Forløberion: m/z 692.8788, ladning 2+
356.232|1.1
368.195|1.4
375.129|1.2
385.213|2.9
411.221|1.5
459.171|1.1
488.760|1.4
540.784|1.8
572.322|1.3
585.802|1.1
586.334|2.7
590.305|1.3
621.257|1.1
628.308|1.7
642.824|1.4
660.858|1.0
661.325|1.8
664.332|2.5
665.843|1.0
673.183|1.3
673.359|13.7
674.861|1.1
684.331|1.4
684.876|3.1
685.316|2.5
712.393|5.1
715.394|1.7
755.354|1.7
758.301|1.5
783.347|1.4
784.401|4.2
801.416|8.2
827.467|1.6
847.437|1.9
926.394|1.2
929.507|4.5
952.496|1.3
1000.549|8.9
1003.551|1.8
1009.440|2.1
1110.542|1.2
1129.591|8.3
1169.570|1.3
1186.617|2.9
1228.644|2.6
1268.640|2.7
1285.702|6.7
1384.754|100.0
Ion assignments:
385.213: b4
673.359: y6
712.393: b7
784.401: y7-NH3
801.416: y7
929.507: y8
1000.549: y9
1129.591: y10
1228.644: y11
1268.640: y12-NH3
1384.754: prec
Match: VGVEAKQP[Oxidation]NSAIR - 70%
Observed mass: 1383.743 Da

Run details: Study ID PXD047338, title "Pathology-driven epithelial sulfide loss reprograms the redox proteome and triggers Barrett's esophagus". The sample derives from Homo sapiens. Proteins were subjected to digestion with trypsin. The instrument used was timsTOF Pro 2.